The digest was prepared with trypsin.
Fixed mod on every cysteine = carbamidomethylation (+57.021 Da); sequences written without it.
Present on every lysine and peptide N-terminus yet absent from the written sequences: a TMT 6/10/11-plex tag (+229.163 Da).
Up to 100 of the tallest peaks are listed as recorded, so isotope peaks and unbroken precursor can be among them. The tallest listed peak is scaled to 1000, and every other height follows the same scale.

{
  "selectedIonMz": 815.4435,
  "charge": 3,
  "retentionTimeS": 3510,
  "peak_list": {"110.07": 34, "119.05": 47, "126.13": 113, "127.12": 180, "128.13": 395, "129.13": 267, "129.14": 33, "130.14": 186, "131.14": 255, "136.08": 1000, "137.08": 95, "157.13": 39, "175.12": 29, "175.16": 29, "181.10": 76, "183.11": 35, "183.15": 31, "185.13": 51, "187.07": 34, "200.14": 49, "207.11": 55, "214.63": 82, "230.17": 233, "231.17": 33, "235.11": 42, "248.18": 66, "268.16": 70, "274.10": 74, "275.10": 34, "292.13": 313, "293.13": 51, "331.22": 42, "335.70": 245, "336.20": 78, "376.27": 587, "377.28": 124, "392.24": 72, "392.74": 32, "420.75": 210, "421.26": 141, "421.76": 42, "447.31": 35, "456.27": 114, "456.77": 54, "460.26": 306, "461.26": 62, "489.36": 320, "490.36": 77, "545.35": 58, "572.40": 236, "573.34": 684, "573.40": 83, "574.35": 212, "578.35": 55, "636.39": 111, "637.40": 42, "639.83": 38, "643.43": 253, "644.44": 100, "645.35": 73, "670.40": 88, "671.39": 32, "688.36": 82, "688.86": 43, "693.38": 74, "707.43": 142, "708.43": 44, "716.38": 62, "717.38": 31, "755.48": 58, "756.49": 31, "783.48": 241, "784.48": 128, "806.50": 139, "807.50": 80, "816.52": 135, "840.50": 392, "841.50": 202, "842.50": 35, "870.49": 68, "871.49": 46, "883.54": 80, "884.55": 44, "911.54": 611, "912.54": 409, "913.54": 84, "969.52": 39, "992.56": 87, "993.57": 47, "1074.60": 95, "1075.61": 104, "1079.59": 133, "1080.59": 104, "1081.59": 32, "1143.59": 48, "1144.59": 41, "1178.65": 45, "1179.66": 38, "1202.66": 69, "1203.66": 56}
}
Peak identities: 126.13 [reporter]; 127.12 [reporter]; 128.13 [reporter]; 129.13 [reporter]; 129.14 [reporter]; 130.14 [reporter]; 131.14 [reporter]; 136.08 [imm. Y]; 137.08 [imm. Y isotope]; 187.07 [internal GE]; 207.11 [internal AY-CO]; 230.17 [tag ion]; 231.17 [tag ion isotope]; 235.11 [internal AY]; 268.16 [internal PIG]; 274.10 [internal SGE]; 292.13 [internal YQ]; 293.13 [internal YQ isotope]; 331.22 [b1]; 376.27 [y1]; 377.28 [y1 isotope]; 460.26 [b2]; 461.26 [b2 isotope]; 489.36 [y2]; 490.36 [y2 isotope]; 545.35 [a3]; 572.40 [y3-CH4SO]; 573.34 [b3]; 573.40 [y3-CH4SO isotope]; 574.35 [b3 isotope]; 636.39 [y3]; 637.40 [y3 isotope]; 643.43 [y4-CH4SO]; 644.44 [y4-CH4SO isotope]; 670.40 [b4]; 707.43 [y4]; 708.43 [y4 isotope]; 755.48 [a5]; 756.49 [a5 isotope]; 783.48 [b5]; 784.48 [b5 isotope]; 806.50 [y5-CH4SO]; 807.50 [y5-CH4SO isotope]; 840.50 [b6]; 841.50 [b6 isotope]; 842.50 [b6 2nd isotope]; 870.49 [y5]; 871.49 [y5 isotope]; 883.54 [a7]; 884.55 [a7 isotope]; 911.54 [b7]; 912.54 [b7 isotope]; 913.54 [b7 2nd isotope]; 992.56 [y7-CH4SO]; 993.57 [y7-CH4SO isotope]; 1074.60 [b8]; 1075.61 [b8 isotope]; 1079.59 [y8-CH4SO]; 1080.59 [y8-CH4SO isotope]; 1081.59 [y8-CH4SO 2nd isotope]; 1143.59 [y8]; 1144.59 [y8 isotope]; 1202.66 [b9]; 1203.66 [b9 isotope]
Best match: TELPIGAYQVSGEYAM[+15.9949]IK
Estimated confidence: 99%
PTMs: oxidation on M16
Error: +0.5 ppm
Matched intensity: 82%
Cleavages seen: 15 of 17
Measured neutral mass: 2443.309 Da
Order taken from the database: S11-E13